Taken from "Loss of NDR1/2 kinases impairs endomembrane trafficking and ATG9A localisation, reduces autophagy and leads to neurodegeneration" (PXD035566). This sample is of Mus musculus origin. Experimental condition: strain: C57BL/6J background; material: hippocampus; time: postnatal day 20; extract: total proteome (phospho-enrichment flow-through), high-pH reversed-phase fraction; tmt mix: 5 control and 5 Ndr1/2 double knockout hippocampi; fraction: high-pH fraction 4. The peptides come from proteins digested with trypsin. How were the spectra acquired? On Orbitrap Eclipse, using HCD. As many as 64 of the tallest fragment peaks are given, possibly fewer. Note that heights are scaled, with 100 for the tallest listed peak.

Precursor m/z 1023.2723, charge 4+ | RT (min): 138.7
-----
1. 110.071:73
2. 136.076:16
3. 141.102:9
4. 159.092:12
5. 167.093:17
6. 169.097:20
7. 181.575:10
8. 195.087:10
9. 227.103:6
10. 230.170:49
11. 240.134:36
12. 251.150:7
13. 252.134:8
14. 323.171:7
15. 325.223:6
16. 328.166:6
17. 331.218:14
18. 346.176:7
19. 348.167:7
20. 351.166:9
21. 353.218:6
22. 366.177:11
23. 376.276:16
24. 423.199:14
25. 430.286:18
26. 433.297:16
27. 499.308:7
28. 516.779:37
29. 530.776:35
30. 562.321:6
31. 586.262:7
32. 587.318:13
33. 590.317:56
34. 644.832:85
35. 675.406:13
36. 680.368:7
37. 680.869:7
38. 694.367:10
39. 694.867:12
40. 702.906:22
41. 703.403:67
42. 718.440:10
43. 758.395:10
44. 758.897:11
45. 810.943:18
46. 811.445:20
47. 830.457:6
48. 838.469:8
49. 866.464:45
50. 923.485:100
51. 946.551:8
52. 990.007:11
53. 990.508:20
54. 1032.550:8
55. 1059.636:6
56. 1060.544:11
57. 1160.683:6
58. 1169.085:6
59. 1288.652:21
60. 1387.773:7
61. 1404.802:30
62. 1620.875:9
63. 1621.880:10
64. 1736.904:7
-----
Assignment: [TMT6plex]-TVC[Carbamidomethyl]IYGHLDVQPAALEDGWDSEPFTLVEREGK[TMT6plex]
Estimated confidence: confident, 99%
Other possibilities: none
Theoretical neutral mass: 4089.0559 Da
Intensity explained: 91%
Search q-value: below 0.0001
Protein match: Cytosolic non-specific dipeptidase (Cndp2, Q9D1A2)
Position in protein: 93-124
Organism: Mus musculus
Observed mass: 4089.060 Da
Explained peaks:
y1 376.276
y2 433.297
y4 718.440
y6 946.551
y7 1059.636
y8 1160.683
y10 1404.802
y10^2 702.906
y12 1620.875
y12^2 810.943
y15^2 990.007
b1 331.218
b2 430.286
b3 590.317
b4 703.403
b5 866.464
b6 923.485
b7 1060.544
b7^2 530.776
b8^2 587.318
b9 1288.652
b9^2 644.832
b10^2 694.367
b11^2 758.395
y5-17 830.457
y10-17 1387.773
b14-18 1736.904
b16-17^2 990.508
b19-18^2 1169.085
a3 562.321
a4 675.406
a5 838.469
a7 1032.550
PA-28 internal 141.102
GH-28 internal 167.093
PA internal 169.097
GH internal 195.087
EP internal 227.103
PAA internal 240.134
HL internal 251.150
PFT-18 internal 328.166
PFT internal 346.176
PAAL internal 353.218
HLD internal 366.177
GHLD internal 423.199
Imm-H 110.071
Imm-Y 136.076
Imm-W 159.092
whole tag 230.170
b10^2 iso1 694.867
b11^2 iso1 758.897
y12^2 iso1 811.445
y12 iso1 1621.880